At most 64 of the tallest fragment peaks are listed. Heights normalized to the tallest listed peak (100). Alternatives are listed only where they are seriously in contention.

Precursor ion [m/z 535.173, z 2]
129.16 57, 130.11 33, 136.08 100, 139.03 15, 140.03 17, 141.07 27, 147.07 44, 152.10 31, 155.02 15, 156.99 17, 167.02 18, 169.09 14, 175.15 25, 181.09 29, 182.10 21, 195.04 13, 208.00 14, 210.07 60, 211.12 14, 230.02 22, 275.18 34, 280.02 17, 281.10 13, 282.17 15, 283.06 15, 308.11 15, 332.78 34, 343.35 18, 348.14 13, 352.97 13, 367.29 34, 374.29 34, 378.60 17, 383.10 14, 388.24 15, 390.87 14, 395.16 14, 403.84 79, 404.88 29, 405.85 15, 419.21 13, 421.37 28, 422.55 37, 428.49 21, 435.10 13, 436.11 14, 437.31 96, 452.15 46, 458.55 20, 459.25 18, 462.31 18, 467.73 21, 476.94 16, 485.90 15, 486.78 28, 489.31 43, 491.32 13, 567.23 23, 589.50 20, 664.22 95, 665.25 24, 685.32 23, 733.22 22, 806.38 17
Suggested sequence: S[Phospho]AS[Phospho]PDYNR (99%)
Molecular formula: C37H58N12O21P2
Theoretical neutral mass: 1068.3315 Da
Matched intensity: 28%
Bonds covered: 4 of 7
Observed mass: 1068.331 Da
Fragment ions: 136.08 = imm Y, 664.22 = y5, 452.15 = y3, 332.78 = y5^2, 367.29 = y6-H3PO4^2, 141.07 = b2-H3PO4, 175.15 = y1, 665.25 = y5 M+1, 567.23 = y4, 733.22 = y6-H3PO4, 140.03 = a1, 156.99 = y1-H2O, 308.11 = b3-H3PO4

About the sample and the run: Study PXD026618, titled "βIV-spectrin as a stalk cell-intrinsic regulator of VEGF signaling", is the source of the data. The origin of the sample is Mus musculus. Sample conditions: material: endothelial cells; extract: phosphopeptide enrichment, TiO2. MS used: Orbitrap Fusion Lumos. The fragment scans are low resolution (about ±0.5 m/z).